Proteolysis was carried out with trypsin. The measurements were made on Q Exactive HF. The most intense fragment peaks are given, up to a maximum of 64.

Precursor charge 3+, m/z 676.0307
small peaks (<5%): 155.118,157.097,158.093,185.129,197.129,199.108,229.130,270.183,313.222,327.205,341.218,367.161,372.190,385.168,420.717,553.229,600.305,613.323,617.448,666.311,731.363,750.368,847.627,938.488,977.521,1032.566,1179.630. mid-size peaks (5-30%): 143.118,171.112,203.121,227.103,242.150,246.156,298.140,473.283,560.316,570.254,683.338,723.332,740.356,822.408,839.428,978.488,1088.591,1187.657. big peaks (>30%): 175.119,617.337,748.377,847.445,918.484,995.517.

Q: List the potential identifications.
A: PEASANIGVVGLAVMGSNLAR, probability 0.99

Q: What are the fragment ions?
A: 175.119 (y1) | 246.156 (y2) | 473.283 (y4) | 560.316 (y5) | 617.337 (y6) | 748.377 (y7) | 847.445 (y8) | 918.484 (y9) | 1088.591 (y11) | 1187.657 (y12) | 227.103 (b2) | 298.140 (b3) | 385.168 (b4) | 570.254 (b6) | 683.338 (b7) | 740.356 (b8) | 839.428 (b9) | 938.488 (b10) | 995.517 (b11) | 1179.630 (b13) | 158.093 (y1-NH3) | 229.130 (y2-NH3) | 600.305 (y6-NH3) | 367.161 (b4-H2O) | 553.229 (b6-NH3) | 666.311 (b7-NH3) | 723.332 (b8-NH3) | 822.408 (b9-NH3) | 978.488 (b11-NH3) | 199.108 (a2) | 143.118 (int(IG-CO)) | 157.097 (int(GV)) | 171.112 (int(IG)) | 185.129 (int(LA)) | 242.150 (int(GLA)) | 270.183 (int(IGV)) | 341.218 (int(VGLA)) | 372.190 (int(GSNL))